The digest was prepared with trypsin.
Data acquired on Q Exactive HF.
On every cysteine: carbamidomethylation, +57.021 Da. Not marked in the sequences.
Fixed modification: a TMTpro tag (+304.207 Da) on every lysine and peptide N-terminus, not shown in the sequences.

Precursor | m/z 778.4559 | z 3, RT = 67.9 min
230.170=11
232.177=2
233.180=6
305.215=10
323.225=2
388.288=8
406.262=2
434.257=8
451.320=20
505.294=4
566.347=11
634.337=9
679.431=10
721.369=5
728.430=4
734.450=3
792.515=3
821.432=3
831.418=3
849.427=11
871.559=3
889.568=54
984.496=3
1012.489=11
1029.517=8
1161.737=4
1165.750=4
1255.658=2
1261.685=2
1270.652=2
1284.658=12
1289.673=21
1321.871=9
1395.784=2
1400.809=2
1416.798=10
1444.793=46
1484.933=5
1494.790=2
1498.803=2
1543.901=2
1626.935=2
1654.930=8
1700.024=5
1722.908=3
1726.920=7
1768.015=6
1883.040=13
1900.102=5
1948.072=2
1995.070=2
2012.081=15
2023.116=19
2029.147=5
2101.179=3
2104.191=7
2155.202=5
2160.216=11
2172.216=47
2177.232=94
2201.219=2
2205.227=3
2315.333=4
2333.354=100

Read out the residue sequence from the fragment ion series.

The precursor's neutral mass is 2332.346 Da, given m/z 778.4559 and charge 3+.

y-ion series, C-terminus onward, starting at 19.018 (water plus a proton):
y1 451.320: +432.302 = K(+304.21)
y2 566.347: +115.027 = D
y3 679.431: +113.084 = L/I
y4 792.515: +113.084 = L/I
y5 889.568: +97.053 = P
y6 1321.871: +432.303 = K(+304.21)
y7 1484.933: +163.062 = Y
y9 1700.024: +215.091 = a gap that could be N + T, or Q + S
y11 1900.102: +200.078 = a gap that could be A + E
End of the y ladder to MH+: 433.25 = E with the terminal +304.21

b ladder as read from the N-terminus, with a proton (1.007) as the base:
b1 434.257: +433.250 = E with the terminal +304.21
b2 505.294: +71.037 = A
b3 634.337: +129.043 = E
b4 721.369: +87.032 = S
b5 849.427: +128.058 = Q
b6 1012.489: +163.062 = Y
b7 1444.793: +432.304 = K(+304.21)
b9 1654.930: +210.137 = a gap that could be L/I + P
b10 1768.015: +113.085 = L/I
b11 1883.040: +115.025 = D
MH+ minus water minus the last b ion: 432.30 = K(+304.21)

Matched peptide: EAESQYKPLLDK. Calculated mass: 2332.346 Da. The ladders do not distinguish L from I.

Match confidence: confident
Explained peaks:
- y1, 451.32
- y2, 566.35
- y3, 679.43
- y4, 792.52
- y5, 889.57
- y6, 1321.87
- y7, 1484.93
- y9, 1700.02
- y11, 1900.10
- b1, 434.26
- b2, 505.29
- b3, 634.34
- b4, 721.37
- b5, 849.43
- b6, 1012.49
- b7, 1444.79
- b9, 1654.93
- b10, 1768.02
- b11, 1883.04
- y5-H2O, 871.56
- y7-NH3 2+, 734.45
- b5-H2O, 831.42
- a1, 406.26
- a5, 821.43
- a6, 984.50
- a7, 1416.80
- a9, 1626.94
- parent, 2333.35
- cleaved tag, 305.22